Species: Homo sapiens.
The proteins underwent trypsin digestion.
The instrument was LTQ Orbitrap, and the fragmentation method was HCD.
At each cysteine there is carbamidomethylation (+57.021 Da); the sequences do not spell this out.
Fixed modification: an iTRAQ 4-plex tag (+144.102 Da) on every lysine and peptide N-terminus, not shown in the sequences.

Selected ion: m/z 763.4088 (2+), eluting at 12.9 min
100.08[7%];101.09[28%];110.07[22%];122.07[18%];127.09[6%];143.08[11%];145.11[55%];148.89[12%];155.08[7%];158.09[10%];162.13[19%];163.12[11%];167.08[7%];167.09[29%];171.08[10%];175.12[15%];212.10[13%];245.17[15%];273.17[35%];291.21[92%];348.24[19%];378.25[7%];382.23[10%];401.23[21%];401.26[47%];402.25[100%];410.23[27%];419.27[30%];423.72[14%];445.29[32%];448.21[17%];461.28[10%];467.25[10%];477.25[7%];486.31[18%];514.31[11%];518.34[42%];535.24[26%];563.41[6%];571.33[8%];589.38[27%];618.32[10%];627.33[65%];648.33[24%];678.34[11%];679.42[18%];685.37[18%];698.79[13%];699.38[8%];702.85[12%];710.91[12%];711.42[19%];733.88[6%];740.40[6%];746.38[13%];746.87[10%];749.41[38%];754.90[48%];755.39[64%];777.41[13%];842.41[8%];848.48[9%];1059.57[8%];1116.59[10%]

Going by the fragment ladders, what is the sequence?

Precursor m/z 763.4088 at 2+ works out to 1524.803 Da neutral mass.

y series, reading in from the C-terminus, initial value water plus a proton (19.018):
y1 291.21: +272.19 = K(+144.10)
y2 419.27: +128.06 = Q
y3 518.34: +99.07 = V
y4 589.38: +71.04 = A
y5 749.41: +160.03 = C(+57.02)
y6 848.48: +99.07 = V
y8 1059.57: +211.09 = a gap that may be N + P (this step gives no order)
y9 1116.59: +57.02 = G
From the last y ion to the intact peptide (MH+): 409.22 = a gap that may be H + Q, after taking off the terminal +144.10 (this step gives no order)

The b series is read from the N-terminus and starts from a proton (1.007):
b1 273.17: +272.16 = Q with the terminal +144.10
b2 410.23: +137.06 = H
b3 467.25: +57.02 = G
b5 678.34: +211.09 = a gap that may be N + P (this step gives no order)
b6 777.41: +99.07 = V

Together the steps give QHG[211.09 Da]VCAVQK, with each open stretch written as its mass.

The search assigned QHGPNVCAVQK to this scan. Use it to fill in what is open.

The gap of 211.09 is PN, calculated 211.096.
Its calculated mass is 1524.807 Da, and the precursor gives 1524.803.

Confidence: 0.99
Labelled peaks:
291.21 y1
419.27 y2
518.34 y3
589.38 y4
749.41 y5
848.48 y6
1059.57 y8
1116.59 y9
627.33 y10²⁺
273.17 b1
410.23 b2
467.25 b3
678.34 b5
777.41 b6
401.26 y2-H2O
402.25 y2-NH3
245.17 a1
382.23 a2
754.90 p-NH3²⁺
127.09 int GP-CO
155.08 int GP
212.10 int PN
110.07 immonium H
145.11 tag ion